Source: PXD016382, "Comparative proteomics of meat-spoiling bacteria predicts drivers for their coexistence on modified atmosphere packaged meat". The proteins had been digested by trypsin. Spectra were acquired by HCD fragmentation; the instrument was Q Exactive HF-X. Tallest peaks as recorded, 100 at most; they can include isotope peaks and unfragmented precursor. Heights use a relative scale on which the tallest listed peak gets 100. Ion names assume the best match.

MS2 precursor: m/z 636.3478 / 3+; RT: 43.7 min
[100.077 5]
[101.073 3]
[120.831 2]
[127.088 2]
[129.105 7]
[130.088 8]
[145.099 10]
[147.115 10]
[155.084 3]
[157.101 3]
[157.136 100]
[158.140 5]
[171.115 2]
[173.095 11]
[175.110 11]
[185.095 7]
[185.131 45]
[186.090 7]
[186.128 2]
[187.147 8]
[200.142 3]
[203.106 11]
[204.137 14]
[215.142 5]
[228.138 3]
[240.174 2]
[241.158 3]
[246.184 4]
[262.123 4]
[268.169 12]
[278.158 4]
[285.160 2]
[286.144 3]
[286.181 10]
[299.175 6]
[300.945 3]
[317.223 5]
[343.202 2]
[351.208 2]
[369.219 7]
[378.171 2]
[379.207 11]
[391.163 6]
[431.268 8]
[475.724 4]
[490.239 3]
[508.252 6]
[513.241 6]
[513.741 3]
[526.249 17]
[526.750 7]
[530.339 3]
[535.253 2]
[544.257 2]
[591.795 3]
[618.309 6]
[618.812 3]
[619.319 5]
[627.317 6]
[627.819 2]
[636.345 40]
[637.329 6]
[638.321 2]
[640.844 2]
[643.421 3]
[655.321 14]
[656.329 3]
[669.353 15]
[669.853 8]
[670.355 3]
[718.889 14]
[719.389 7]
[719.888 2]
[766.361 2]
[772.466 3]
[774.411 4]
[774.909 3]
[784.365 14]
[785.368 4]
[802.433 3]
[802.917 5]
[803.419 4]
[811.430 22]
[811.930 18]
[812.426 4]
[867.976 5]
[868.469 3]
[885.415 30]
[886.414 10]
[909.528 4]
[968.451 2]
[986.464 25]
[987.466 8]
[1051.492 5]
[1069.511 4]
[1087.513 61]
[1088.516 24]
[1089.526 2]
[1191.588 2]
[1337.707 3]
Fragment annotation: 147.12 -> y1 +K, 204.14 -> y2 +G, 317.22 -> y3 +I, 431.27 -> y4 +N, 530.34 -> y5 +V, 643.42 -> y6 +L, 772.47 -> y7 +E, 909.53 -> y8 +H, 640.84 -> y11²⁺ +NEQ, 1337.71 -> y12 +G, 669.35 -> y12²⁺, 718.89 -> y13²⁺ +V, 811.43 -> y15²⁺ +GQ, 867.98 -> y16²⁺ +I, 173.10 -> b2 +AT, 286.18 -> b3 +I, 343.20 -> b4 +G, 129.11 -> y1-H2O, 130.09 -> y1-NH3, 186.13 -> y2-H2O, 774.41 -> y14-NH3²⁺, 802.43 -> y15-H2O²⁺, 802.92 -> y15-NH3²⁺, 155.08 -> b2-H2O, 268.17 -> b3-H2O, 145.10 -> a2, 636.35 -> precursor³⁺, 285.16 -> int. GQV, 299.18 -> int. IGQ, 101.07 -> Imm-Q, 669.85 -> y12²⁺ M+1, 670.36 -> y12²⁺ M+2, 719.39 -> y13²⁺ M+1, 719.89 -> y13²⁺ M+2, 774.91 -> y14-NH3²⁺ M+1, 803.42 -> y15-NH3²⁺ M+1, 811.93 -> y15²⁺ M+1, 812.43 -> y15²⁺ M+2
Call: ATIGQVGNEQHELVNIGK
Conf.: secure, 99%
Modifications: none | Theoretical neutral mass: 1905.9908 Da | Mass error: +16.1 ppm | Share of listed intensity explained: 34% | Cleavages seen: 14 of 17 | Stretches of unproven order: A1-T2, N8-Q10
Probably mixed in: AITTTEFETMK (2+), giving 185.13 -> b2, 278.16 -> y2, 379.21 -> y3, 508.25 -> y4, 655.32 -> y5, 784.37 -> y6, 885.42 -> y7, 986.46 -> y8, 1087.51 -> y9